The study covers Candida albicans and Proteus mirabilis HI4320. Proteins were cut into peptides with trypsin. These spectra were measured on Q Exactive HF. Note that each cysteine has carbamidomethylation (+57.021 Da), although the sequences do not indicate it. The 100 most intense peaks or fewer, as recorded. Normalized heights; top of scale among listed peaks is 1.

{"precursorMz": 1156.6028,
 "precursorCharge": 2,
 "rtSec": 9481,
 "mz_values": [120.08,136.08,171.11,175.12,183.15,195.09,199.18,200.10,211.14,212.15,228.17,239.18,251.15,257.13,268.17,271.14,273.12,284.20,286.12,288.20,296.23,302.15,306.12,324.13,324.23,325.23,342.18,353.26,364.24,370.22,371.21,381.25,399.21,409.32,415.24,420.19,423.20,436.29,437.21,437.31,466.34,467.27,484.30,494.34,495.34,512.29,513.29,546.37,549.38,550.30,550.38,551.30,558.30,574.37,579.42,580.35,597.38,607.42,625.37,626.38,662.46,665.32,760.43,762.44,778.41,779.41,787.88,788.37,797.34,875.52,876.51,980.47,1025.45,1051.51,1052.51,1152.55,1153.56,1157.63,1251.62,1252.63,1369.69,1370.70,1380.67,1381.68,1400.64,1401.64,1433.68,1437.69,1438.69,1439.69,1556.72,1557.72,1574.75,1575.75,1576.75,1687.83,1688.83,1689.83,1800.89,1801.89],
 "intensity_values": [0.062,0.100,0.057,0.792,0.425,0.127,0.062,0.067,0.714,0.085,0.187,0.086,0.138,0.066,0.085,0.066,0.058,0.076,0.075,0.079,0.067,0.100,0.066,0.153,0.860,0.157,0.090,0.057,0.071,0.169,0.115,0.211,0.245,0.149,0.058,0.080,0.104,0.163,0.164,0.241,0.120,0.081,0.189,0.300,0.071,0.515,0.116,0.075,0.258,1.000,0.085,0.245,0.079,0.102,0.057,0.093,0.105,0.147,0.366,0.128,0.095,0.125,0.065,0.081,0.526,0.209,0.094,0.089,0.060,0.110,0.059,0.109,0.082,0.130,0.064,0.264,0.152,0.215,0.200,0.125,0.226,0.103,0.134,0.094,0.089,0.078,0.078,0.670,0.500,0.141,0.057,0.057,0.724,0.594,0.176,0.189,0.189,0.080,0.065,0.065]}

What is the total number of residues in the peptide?
21 residues.

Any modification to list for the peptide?
None.

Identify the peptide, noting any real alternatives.
IGMPLLIHGEVTASDIDIFDR [0.99]

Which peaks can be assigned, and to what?
550.30 y_4 | 324.23 PLL internal | 175.12 y_1 | 1574.75 y_14 | 211.14 PL internal | 1437.69 y_13 | 1575.75 y_14 M+1 | 778.41 y_6 | 512.29 b_5 | 1438.69 y_13 M+1 | 183.15 PL-CO internal | 625.37 b_6 | 1152.55 y_10 | 551.30 y_4 M+1 | 399.21 b_4 | 437.31 PLLI internal | 779.41 y_6 M+1 | 1251.62 y_11 | 1688.83 y_15 M+1 | 484.30 a_5 | 1687.83 y_15 | 1576.75 y_14 M+2 | 437.21 y_3 | 325.23 PLL internal M+1 | 324.13 HGE internal | 1153.56 y_10 M+1 | 1439.69 y_13 M+2 | 251.15 IH internal | 1380.67 y_12 | 1051.51 y_9 | 626.38 b_6 M+1 | 195.09 HG internal | 665.32 y_5 | 1252.63 y_11 M+1 | 513.29 b_5 M+1 | 371.21 a_4 | 875.52 b_8 | 980.47 y_8 | 597.38 a_6 | 423.20 HGEV internal | 574.37 PLLIH internal | 302.15 b_3 | 787.88 y_14 2+ | 1381.68 y_12 M+1 | 342.18 MPL internal | 788.37 y_14 2+ M+1 | 212.15 PL internal M+1 | 420.19 y_3-NH3 | 1689.83 y_15 M+2 | 286.12 GMP internal | 364.24 LIH internal | 306.12 HGE-H2O internal | 1052.51 y_9 M+1 | 120.08 F immonium | 273.12 y_2-NH3 | 171.11 b_2

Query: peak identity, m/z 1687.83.
The peak at m/z 1687.83 is assigned to y_15, which represents the last 15 residues (IHGEVTASDIDIFDR), charge 1+.

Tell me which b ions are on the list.
b2, b3, b4, b5, b6 and b8.

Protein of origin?
Dihydroorotase (pyrC, B4EYX5, Proteus mirabilis), residues 134 to 154.

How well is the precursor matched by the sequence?
We calculate m/z 1156.6014, so the error is +1.2 ppm.